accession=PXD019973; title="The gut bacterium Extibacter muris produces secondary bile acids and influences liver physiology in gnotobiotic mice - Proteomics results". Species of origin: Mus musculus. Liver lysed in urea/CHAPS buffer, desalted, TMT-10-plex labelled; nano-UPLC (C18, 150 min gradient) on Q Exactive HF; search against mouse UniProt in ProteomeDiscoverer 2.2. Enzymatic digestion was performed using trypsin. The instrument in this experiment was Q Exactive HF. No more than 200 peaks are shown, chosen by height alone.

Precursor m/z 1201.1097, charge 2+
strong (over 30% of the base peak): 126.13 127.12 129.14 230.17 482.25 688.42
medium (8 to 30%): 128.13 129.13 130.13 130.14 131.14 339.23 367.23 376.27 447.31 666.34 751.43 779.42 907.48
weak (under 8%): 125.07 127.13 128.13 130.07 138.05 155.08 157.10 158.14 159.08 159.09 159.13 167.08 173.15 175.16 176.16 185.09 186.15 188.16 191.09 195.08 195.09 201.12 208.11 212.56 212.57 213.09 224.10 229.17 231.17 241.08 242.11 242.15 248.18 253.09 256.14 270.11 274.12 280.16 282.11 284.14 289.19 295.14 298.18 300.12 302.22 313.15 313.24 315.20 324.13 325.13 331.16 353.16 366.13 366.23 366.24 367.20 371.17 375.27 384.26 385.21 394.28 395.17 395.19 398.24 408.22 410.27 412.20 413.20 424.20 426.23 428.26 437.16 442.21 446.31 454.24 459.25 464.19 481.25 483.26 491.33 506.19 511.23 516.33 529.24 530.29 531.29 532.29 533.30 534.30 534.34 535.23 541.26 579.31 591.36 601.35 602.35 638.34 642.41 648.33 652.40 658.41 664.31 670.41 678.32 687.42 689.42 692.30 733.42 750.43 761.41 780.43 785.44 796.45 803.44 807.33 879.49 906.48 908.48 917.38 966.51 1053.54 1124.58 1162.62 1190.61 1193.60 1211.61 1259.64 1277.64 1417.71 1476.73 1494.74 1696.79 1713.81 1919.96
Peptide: (tmt)-HDPSLQPWSASYDPGSAK(tmt)
Estimated confidence: 99%
Close rivals: none
Modifications: a TMT 6/10/11-plex tag on the N-terminus and a TMT 6/10/11-plex tag on K18 | Intensity explained: 87% | Cleavages seen: 16 of 17 | Species: Mus musculus
Peak identities:
y1: 376.27
y2: 447.31
y3: 534.34
y4: 591.36
y5: 688.42
y6: 803.44
y7: 966.51
y8: 1053.54
y9: 1124.58
y10: 1211.61
y12: 1494.74
y16: 1919.96
b1: 367.23
b2: 482.25
b3: 579.31
b4: 666.34
b5: 779.42
b6: 907.48
b8: 1190.61
b9: 1277.64
b13: 1713.81
y3-H2O: 516.33
y5-H2O: 670.41
y6-H2O: 785.44
y10-H2O: 1193.60
y12-H2O: 1476.73
b4-H2O: 648.33
b5-H2O: 761.41
b9-H2O: 1259.64
b11-H2O: 1417.71
b13-NH3: 1696.79
a1: 339.23
a4: 638.34
a5: 751.43
a6: 879.49
a8: 1162.62
int. PG: 155.08
int. PS-CO: 157.10
int. SA: 159.08
int. PS-H2O: 167.08
int. PS: 185.09
int. SL: 201.12
int. DP: 213.09
int. PGS-H2O: 224.10
int. PGS: 242.11
int. LQ: 242.15
int. PW-CO: 256.14
int. DPG: 270.11
int. WS: 274.12
int. PSL-H2O: 280.16
int. DPS-H2O: 282.11
int. PW: 284.14
int. PSL: 298.18
int. DPS: 300.12
int. PGSA: 313.15
int. PWS-H2O: 353.16
int. SYD: 366.13
int. PWS: 371.17
int. QPW: 412.20
int. DPSL: 413.20
int. PSLQ: 426.23
int. ASYD: 437.16
int. PWSA: 442.21
int. PWSAS: 529.24
int. PWSASY: 692.30
imm. W: 159.09
intact tag: 230.17
reporter: 126.13
reporter: 127.12
reporter: 127.13
reporter: 128.13
reporter: 128.13
reporter: 129.13
reporter: 129.14
reporter: 130.13
reporter: 130.14
reporter: 131.14
intact tag+i: 231.17
b2+i: 483.26
y5+i: 689.42
b5+i: 780.43
b6+i: 908.48